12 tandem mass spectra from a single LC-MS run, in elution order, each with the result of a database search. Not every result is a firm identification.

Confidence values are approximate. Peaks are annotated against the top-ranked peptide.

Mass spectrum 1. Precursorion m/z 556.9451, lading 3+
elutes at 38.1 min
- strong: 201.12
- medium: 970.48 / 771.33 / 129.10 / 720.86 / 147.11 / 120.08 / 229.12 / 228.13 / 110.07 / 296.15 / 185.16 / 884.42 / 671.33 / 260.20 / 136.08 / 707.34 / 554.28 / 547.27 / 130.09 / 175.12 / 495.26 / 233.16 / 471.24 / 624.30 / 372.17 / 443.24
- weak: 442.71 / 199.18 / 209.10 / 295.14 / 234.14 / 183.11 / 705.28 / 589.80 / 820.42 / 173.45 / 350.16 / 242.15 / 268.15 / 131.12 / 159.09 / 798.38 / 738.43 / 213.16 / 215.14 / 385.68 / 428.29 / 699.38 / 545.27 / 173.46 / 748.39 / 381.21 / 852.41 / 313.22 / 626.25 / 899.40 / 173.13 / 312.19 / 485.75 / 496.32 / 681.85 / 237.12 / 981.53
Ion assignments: nothing assigned
Top hit: unassigned

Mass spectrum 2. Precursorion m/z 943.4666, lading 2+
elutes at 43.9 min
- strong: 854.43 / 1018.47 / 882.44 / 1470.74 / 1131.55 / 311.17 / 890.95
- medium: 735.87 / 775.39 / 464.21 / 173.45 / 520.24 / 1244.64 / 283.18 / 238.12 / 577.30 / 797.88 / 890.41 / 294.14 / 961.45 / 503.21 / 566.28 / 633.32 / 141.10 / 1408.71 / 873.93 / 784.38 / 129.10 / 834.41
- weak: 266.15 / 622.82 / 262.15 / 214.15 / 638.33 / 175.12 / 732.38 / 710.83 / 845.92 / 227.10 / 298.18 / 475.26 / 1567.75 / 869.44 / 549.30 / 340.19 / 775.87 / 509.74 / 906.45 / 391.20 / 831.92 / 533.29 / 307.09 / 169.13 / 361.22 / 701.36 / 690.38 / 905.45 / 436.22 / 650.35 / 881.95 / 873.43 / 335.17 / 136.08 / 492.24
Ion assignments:
mz,ion
136.08,Y immonium
175.12,y1+
262.15,y2+
298.18,b3-H2O+
732.38,y6+
869.44,y7+
Top hit: TTIVEDEEVHGYIHSR as its M+1 isotope (confidence 0.40) or another sequence or form (confidence 0.60)

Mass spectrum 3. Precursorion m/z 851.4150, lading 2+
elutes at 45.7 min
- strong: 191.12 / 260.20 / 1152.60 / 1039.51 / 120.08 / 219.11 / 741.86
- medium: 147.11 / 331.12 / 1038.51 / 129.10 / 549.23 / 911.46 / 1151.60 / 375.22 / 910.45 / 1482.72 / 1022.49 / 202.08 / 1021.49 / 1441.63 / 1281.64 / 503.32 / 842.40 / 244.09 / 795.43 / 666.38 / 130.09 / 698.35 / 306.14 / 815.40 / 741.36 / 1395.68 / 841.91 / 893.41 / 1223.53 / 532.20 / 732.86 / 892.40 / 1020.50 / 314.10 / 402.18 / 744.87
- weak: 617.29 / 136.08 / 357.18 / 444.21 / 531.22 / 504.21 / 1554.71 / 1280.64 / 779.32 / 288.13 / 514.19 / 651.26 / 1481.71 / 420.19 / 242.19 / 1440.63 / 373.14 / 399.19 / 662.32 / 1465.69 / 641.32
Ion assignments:
mz,ion
120.08,F immonium
129.10,y1-H2O+
130.09,y1-NH3+
136.08,Y immonium
147.11,y1+
191.12,a2+
202.08,internal SN
219.11,b2+
242.19,y2-H2O+
244.09,internal NE
260.20,y2+
288.13,b3-H2O+
306.14,b3+
331.12,internal SNE
357.18,internal NEI
373.14,internal QDE
375.22,y3+
402.18,b4-H2O+
420.19,b4+
444.21,internal SNEI
503.32,y4+
531.22,b5-H2O+
532.20,b5-NH3+
549.23,b5+
662.32,b6+
666.38,y5+
741.36,y12++
741.86,y12++ isotope
795.43,y6+
910.45,y7+
911.46,y7+ isotope
1020.50,y8-H2O+
1021.49,y8-NH3+
1022.49,y8-NH3+ isotope
1038.51,y8+
1039.51,y8+ isotope
1151.60,y9+
1152.60,y9+ isotope
1280.64,y10+
1281.64,y10+ isotope
1440.63,b12+
1441.63,b12+ isotope
1481.71,y12+
1482.72,y12+ isotope
Top hit: AFSNEIQDEYKDLK as its M+2 isotope (confidence 0.99)
Theoretical neutral mass: 1698.8101 Da
Organism: Sulfurospirillum multivorans

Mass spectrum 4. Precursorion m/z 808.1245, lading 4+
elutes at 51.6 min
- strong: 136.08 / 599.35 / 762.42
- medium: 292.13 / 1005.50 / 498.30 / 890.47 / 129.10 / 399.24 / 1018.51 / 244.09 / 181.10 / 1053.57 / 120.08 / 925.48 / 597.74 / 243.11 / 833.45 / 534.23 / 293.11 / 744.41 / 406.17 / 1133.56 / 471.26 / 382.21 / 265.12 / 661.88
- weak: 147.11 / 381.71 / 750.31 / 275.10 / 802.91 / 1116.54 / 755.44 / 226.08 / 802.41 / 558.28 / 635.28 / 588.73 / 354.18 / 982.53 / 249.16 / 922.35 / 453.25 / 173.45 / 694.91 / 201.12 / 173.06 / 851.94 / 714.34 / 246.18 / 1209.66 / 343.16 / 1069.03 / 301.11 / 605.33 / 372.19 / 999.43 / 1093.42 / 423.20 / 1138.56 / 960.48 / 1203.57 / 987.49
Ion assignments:
mz,ion
120.08,F immonium
129.10,y1-H2O+
136.08,Y immonium
147.11,y1+
173.06,internal DG
201.12,internal TV
243.11,internal QN
244.09,internal DQ
246.18,y2+
265.12,internal YT
275.10,b2-NH3+
292.13,b2+
301.11,internal QDG
343.16,internal DQV
354.18,internal TVH(ox)
372.19,internal KDQ
381.71,y6++
382.21,y3-NH3+
399.24,y3+
406.17,b3+
453.25,internal TVH(ox)V
471.26,internal VKDQ
498.30,y4+
534.23,b4+
558.28,y10-H2O++
599.35,y5+
635.28,b5+
744.41,y6-H2O+
750.31,b6+
762.42,y6+
802.41,y14++
802.91,y14++ isotope
833.45,y7+
851.94,y15++
890.47,y8+
922.35,b8+
925.48,y16++
987.49,y9-H2O+
999.43,b18++
1005.50,y9+
1018.51,y18++
1069.03,y19++
1093.42,b10+
1116.54,y10-NH3+
1133.56,y10+
1203.57,y22-NH3++
Top hit: YQNQTDGDGNTGEFVKDQVQDGAYTVH(ox)VK (confidence 0.90)
Theoretical neutral mass: 3228.4596 Da
Organism: Sulfurospirillum multivorans

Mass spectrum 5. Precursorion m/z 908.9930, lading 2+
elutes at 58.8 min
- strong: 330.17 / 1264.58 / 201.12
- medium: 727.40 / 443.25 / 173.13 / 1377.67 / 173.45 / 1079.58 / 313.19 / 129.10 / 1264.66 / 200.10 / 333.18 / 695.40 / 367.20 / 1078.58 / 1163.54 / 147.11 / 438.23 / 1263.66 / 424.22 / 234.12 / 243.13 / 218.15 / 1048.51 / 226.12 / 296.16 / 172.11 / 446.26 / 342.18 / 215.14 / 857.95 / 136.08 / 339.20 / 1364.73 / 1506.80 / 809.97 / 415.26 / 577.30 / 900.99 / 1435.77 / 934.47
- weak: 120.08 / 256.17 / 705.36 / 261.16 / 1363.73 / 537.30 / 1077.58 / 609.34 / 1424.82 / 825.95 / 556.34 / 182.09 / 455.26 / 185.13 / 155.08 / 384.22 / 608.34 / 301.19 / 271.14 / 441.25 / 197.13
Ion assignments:
mz,ion
129.10,y1-H2O+
136.08,Y immonium
147.11,y1+
172.11,a2+
182.09,b2-H2O+
200.10,b2+
261.16,y2+
296.16,b3-NH3+
313.19,b3+
367.20,b4-NH3+
384.22,b4+
424.22,y3+
438.23,b5-NH3+
455.26,b5+
537.30,y4+
608.34,y5+
609.34,y5+ isotope
1077.58,y9+
1078.58,y9+ isotope
Top hit: QAIAAVGQPQLMAIYNK as its M+1 isotope (confidence 0.85) or QAIAAVGQ(deam)PQLMAIYNK (confidence 0.15)
Either deamidation, or the instrument picked a heavier isotope.
Theoretical neutral mass: 1814.9713 Da
Organism: Sulfurospirillum multivorans

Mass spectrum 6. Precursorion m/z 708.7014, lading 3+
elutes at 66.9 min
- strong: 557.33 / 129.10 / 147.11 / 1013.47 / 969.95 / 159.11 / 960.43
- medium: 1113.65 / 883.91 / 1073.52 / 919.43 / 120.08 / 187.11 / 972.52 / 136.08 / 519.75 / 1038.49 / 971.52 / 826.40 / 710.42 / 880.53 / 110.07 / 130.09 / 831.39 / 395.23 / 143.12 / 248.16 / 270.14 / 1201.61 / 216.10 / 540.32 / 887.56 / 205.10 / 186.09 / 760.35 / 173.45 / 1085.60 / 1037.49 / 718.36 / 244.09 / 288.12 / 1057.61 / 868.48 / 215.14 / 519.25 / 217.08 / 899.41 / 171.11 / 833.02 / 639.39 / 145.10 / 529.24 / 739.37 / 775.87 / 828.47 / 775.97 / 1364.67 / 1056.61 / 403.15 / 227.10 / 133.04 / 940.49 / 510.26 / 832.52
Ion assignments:
mz,ion
110.07,H immonium
120.08,F immonium
129.10,y1-H2O+
130.09,y1-NH3+
133.04,C(cam) immonium
136.08,Y immonium
147.11,y1+
215.14,b2+
519.25,y8++
519.75,y8++ isotope
760.35,y6-NH3+
971.52,b9+
972.52,b9+ isotope
1037.49,y8+
1038.49,y8+ isotope
Top hit: TLRDILDSGIPYHSVC(cam)FK as its M+3 isotope (confidence 0.50) or another sequence or form (confidence 0.50)

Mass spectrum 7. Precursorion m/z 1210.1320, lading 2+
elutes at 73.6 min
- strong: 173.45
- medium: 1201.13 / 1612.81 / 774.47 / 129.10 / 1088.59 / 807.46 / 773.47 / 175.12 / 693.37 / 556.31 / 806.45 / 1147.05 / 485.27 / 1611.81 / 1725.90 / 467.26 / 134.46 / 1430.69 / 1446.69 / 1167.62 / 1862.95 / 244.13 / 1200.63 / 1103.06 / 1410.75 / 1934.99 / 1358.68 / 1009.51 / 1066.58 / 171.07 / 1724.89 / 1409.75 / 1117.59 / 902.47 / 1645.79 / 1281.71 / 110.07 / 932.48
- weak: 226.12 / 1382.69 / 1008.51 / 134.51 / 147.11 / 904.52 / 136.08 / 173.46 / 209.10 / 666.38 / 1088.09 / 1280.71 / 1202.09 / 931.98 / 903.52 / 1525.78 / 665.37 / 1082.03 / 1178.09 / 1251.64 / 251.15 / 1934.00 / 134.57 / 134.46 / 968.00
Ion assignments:
mz,ion
110.07,H immonium
136.08,Y immonium
175.12,y1+
467.26,b5-H2O+
485.27,b5+
556.31,b6+
665.37,a7+
666.38,a7+ isotope
693.37,b7+
773.47,y7+
774.47,y7+ isotope
806.45,b8+
807.46,b8+ isotope
1008.51,b10+
1009.51,b10+ isotope
Top hit: GADKLAHLSDELTYEPLGFAIR as its M+3 isotope (confidence 0.85) or another sequence or form (confidence 0.15)
Theoretical neutral mass: 2415.2434 Da
Organism: Sulfurospirillum multivorans

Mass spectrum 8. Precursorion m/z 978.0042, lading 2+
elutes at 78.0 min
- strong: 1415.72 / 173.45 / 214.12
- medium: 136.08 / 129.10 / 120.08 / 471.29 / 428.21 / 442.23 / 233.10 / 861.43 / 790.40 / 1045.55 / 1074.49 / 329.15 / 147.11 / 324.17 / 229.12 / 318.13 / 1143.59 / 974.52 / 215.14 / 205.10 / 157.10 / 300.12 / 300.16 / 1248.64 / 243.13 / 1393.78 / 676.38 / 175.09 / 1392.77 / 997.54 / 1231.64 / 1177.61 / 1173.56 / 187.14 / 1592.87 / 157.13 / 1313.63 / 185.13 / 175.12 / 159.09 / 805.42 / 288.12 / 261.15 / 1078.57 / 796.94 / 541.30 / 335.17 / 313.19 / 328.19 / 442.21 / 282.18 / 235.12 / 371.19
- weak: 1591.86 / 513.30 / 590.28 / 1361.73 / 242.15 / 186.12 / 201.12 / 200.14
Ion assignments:
mz,ion
129.10,y1-H2O+
136.08,Y immonium
147.11,y1+
186.12,y2-H2O+
300.12,b3-H2O+
318.13,b3+
335.17,y3+
805.42,y9+
Top hit: TSEIYLAN(deam)SAVAAASAVMGK (confidence 0.25) or TSEIYLANSAVAAASAVMGK as its M+1 isotope (confidence 0.05) or another sequence or form (confidence 0.70)
Either deamidation, or the instrument picked a heavier isotope.

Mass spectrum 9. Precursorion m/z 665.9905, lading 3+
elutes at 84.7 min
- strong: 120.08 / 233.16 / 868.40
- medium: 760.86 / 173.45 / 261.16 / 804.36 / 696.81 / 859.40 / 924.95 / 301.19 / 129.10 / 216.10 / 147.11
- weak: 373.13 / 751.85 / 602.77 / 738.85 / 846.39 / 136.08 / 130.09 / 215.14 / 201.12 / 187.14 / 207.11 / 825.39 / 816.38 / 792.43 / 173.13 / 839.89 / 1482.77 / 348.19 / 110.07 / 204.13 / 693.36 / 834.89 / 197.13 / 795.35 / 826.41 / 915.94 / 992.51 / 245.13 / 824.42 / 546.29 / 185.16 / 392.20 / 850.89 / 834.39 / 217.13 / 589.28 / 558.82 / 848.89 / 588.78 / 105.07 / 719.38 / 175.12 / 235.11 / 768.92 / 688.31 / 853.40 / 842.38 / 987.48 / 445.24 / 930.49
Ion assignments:
mz,ion
120.08,F immonium
129.10,y1-H2O+
130.09,y1-NH3+
147.11,y1+
173.13,internal LS-CO
201.12,internal LS
204.13,y2+
216.10,internal SQ
217.13,internal PF-CO
233.16,a2+
245.13,internal PF
261.16,b2+
301.19,y3+
348.19,b3+
392.20,internal PFF
445.24,y5+
546.29,y6+
693.36,y7+
751.85,y14-H2O++
760.86,y14++
792.43,y8+
816.38,y15-NH3++
859.40,y16-H2O++
868.40,y16++
915.94,y17-H2O++
924.95,y17++
Top hit: FLSQPFFVAEVFTGSPGK, carrying a calcium ion in place of two protons (+37.947 Da) at an undetermined site (confidence 0.90)
Organism: Sulfurospirillum multivorans

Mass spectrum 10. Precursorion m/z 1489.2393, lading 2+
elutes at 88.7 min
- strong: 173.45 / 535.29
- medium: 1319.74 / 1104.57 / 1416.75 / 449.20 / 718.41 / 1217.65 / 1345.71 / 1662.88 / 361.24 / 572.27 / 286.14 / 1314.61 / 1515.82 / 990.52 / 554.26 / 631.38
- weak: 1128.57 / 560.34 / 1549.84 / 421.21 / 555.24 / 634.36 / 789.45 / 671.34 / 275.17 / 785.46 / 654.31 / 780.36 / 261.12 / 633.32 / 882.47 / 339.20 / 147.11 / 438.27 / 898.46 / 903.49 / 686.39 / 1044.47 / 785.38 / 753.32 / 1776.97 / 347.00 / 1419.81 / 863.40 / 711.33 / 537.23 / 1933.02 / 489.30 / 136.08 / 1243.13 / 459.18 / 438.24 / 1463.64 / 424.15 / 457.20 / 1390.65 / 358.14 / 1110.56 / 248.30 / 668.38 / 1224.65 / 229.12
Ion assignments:
mz,ion
136.08,Y immonium
147.11,y1+
229.12,b2+
286.14,b3+
361.24,y3+
421.21,a4+
449.20,b4+
489.30,y4+
560.34,y5+
631.38,y6+
633.32,b6+
718.41,y7+
780.36,b7+
789.45,y8+
863.40,b8-H2O+
903.49,y9+
990.52,y10+
1044.47,b9+
1104.57,y11+
1217.65,y12+
1314.61,b12+
1345.71,y13+
1416.75,y14+
1515.82,y15+
1662.88,y16+
1933.02,y19+
Top hit: DLGYIAM(ox)TYGNVFVAQINSNASAAQTIK as its M+1 isotope (confidence 0.98)
Theoretical neutral mass: 2975.4699 Da
Organism: Sulfurospirillum multivorans

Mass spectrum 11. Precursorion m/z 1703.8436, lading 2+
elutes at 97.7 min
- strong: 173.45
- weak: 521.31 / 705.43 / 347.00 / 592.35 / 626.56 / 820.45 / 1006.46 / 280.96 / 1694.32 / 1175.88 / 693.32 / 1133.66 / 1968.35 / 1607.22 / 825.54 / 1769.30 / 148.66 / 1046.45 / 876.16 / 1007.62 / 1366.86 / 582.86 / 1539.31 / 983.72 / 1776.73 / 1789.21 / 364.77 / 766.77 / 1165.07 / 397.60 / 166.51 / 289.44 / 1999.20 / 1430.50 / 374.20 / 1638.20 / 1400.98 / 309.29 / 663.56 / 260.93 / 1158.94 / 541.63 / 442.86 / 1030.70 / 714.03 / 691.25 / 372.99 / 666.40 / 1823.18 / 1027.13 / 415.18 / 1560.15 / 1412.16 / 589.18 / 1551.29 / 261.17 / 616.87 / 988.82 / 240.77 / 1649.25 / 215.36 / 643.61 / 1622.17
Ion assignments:
mz,ion
521.31,y5+
592.35,y6+
693.32,b6+
705.43,y7+
820.45,y8+
1006.46,b10+
1046.45,b11-NH3+
1133.66,y11+
Top hit: TDKYNAAGNAGIGYDGGMFGLQASLIDLAGFGLK as its M+1 isotope (confidence 0.60) or another sequence or form (confidence 0.40)

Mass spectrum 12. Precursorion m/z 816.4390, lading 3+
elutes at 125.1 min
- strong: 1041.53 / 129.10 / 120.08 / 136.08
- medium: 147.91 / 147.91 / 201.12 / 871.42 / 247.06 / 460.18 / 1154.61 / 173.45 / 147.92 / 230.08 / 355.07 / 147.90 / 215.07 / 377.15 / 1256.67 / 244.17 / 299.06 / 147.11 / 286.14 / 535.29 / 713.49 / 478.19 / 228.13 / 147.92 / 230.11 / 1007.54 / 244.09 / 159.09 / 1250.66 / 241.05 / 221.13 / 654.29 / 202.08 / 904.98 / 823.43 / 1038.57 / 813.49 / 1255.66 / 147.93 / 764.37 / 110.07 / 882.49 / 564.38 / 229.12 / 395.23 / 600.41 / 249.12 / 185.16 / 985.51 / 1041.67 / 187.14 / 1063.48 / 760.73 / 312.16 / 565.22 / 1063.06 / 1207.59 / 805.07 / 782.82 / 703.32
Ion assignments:
mz,ion
110.07,H immonium
120.08,F immonium
129.10,y1-H2O+
136.08,Y immonium
147.11,y1+
187.14,y3++
202.08,b2+
244.17,y4++
600.41,y5+
703.32,b12++
713.49,y6+
1041.67,y9+
1063.48,b9+
Top hit: SNHELFTYANEVTQVILNILK as its M+1 isotope (confidence 0.75) or another sequence or form (confidence 0.25)

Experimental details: Organisms in this study: Sulfurospirillum multivorans and Sulfurospirillum cavolei NBRC 109482. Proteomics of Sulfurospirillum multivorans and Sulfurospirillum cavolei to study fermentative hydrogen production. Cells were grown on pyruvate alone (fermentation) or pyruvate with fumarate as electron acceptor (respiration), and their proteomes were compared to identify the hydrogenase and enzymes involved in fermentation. Sample conditions: material: cells; extract: crude extract, short SDS gel cleanup. The proteins underwent trypsin digestion. The fragmentation method was HCD, and the measurements were made on Orbitrap Fusion.